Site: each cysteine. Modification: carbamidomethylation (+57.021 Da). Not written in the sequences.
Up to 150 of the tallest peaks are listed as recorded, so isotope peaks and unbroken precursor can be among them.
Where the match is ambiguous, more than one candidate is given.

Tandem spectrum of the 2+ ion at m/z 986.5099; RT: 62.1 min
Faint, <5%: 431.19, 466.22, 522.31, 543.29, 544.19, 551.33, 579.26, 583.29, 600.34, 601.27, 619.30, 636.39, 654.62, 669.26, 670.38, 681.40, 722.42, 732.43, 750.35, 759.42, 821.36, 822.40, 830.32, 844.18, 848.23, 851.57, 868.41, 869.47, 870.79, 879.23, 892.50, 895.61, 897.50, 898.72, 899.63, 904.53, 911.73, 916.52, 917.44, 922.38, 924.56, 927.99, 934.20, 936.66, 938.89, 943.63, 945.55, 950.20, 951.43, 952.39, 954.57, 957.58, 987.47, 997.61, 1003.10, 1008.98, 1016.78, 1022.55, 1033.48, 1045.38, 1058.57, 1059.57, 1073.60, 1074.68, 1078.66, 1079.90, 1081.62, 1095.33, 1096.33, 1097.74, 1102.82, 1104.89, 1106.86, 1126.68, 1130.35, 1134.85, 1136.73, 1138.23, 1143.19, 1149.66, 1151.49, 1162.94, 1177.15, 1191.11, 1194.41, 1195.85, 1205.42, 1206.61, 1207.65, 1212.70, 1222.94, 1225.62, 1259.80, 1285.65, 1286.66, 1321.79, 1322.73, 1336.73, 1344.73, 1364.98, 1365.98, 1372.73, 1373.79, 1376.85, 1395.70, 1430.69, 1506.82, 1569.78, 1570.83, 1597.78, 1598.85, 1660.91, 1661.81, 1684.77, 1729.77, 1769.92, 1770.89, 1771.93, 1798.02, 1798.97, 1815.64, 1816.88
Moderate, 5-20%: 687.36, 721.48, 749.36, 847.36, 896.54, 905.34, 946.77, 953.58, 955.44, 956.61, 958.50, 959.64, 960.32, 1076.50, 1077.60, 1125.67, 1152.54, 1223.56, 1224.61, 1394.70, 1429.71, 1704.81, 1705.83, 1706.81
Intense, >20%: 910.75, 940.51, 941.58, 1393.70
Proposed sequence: (-17.03)-QRPTIGLFTQCSGPASLR, probability 0.99
Chemical formula: C85H138N26O26S
Monoisotopic mass: 1970.9996 Da
Precursor error: +2.8 ppm
Explained intensity: 30%
Neutral mass: 1971.005 Da
Residues the ladder does not order: Q1-R2, P3-T4, P14-A15, L17-R18
Fragment matches: 543.29 is y5, 600.34 is y6, 687.36 is y7, 847.36 is y8, 1076.50 is y10, 1223.56 is y11, 1336.73 is y12, 1393.70 is y13, 1506.82 is y14, 1704.81 is y16, 466.22 is b4, 579.26 is b5, 636.39 is b6, 749.36 is b7, 896.54 is b8, 997.61 is b9, 1125.67 is b10, 1285.65 is b11, 1372.73 is b12, 1429.71 is b13, 1597.78 is b15, 1684.77 is b16, 583.29 is y6-NH3, 1058.57 is y10-H2O, 619.30 is b6-NH3, 732.43 is b7-NH3, 551.33 is a5, 721.48 is a7, 750.35 is b7 isotope, 848.23 is y8 isotope, 897.50 is b8 isotope, 1077.60 is y10 isotope, 1126.68 is b10 isotope, 1224.61 is y11 isotope, 1373.79 is b12 isotope, 1394.70 is y13 isotope, 1430.69 is b13 isotope, 1598.85 is b15 isotope, 1705.83 is y16 isotope

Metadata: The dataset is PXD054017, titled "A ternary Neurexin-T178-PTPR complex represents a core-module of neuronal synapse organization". Species listed for the study: Mus musculus and Rattus norvegicus. The digest was prepared with trypsin. Ions fragmented via CID. Expect fragment mass errors of up to 0.5 m/z.